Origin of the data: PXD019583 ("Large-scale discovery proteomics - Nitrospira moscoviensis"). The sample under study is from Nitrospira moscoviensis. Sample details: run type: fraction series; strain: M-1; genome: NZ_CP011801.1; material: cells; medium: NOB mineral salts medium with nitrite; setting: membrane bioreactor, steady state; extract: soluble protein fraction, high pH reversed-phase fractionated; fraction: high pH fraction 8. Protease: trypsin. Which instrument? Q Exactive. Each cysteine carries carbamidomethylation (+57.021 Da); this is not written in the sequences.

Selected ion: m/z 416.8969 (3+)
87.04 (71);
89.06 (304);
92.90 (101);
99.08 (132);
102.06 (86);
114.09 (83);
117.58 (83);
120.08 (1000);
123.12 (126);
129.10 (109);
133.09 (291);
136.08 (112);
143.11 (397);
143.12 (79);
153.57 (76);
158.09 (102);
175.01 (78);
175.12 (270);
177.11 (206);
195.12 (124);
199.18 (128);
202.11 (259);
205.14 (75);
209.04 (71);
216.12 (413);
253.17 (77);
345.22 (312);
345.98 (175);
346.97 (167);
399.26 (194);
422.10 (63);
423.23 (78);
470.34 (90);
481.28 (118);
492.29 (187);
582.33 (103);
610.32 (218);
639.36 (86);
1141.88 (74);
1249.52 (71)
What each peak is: 175.12 y1 +R | 345.22 y3 +GL | 492.29 y4 +F | 639.36 y5 +F | 481.28 b5 | 610.32 b6 +E | 158.09 y1-NH3 | 253.17 b2-NH3 | 582.33 a6 | 102.06 E immonium | 120.08 F immonium
Peptide candidates:
1. IRGPGEFFGLR, 99%
Elemental formula: C58H89N17O14
Calculated monoisotopic mass: 1247.6775 Da
Mass error: -6.9 ppm
Cleavages seen: 5 of 10
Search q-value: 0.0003
Protein: ATP-dependent DNA helicase RecG (recG, A0A0K2G9Y6)
Location: 760-770